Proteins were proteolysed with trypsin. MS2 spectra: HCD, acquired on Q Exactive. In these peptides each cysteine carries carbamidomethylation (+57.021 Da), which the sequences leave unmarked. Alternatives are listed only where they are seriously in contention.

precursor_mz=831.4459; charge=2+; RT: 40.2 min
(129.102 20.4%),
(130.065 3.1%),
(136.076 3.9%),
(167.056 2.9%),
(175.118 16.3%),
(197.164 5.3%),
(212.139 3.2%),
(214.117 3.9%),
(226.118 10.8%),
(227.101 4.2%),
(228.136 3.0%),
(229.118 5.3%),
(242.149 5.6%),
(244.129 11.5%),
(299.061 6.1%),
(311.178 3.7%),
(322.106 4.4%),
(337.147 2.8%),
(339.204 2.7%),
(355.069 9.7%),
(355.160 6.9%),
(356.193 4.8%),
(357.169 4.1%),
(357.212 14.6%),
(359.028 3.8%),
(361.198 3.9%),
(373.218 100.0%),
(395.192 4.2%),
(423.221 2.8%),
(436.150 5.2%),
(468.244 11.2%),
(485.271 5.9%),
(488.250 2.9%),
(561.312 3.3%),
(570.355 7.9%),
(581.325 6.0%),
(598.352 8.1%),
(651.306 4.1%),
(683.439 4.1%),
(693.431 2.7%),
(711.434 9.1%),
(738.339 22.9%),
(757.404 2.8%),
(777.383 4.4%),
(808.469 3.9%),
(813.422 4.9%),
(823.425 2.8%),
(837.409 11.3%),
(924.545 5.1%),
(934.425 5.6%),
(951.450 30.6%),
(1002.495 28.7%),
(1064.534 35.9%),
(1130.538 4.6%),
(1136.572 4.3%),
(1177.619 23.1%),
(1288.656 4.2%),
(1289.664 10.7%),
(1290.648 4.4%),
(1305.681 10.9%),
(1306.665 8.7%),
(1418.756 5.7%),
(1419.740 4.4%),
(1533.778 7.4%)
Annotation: y1 at 175.118, y3 at 373.218, y4 at 488.250, y5 at 651.306, y6 at 738.339, y7 at 837.409, y8 at 951.450, y9 at 1064.534, y10 at 1177.619, y11 at 1305.681, y12 at 1418.756, y13 at 1533.778, b2 at 244.129, b3 at 357.212, b4 at 485.271, b5 at 598.352, b6 at 711.434, b8 at 924.545, b11 at 1289.664, y3-NH3 at 356.193, y8-NH3 at 934.425, y11-NH3 at 1288.656, b2-H2O at 226.118, b2-NH3 at 227.101, b3-H2O at 339.204, b4-NH3 at 468.244, b5-NH3 at 581.325, b6-H2O at 693.431, a5 at 570.355, a6 at 683.439, int. NV at 214.117, int. DI at 229.118, int. IQ at 242.149, imm. Y at 136.076
Candidate sequences:
1) KDIQLLNVSYDPTR, near certain
Mods: none; Molecular formula: C73H120N20O24; Calculated mass: 1660.8784 Da; Mass error: -0.7 ppm; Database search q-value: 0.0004; Observed mass: 1660.877 Da; Order not shown by the fragments: P12-T13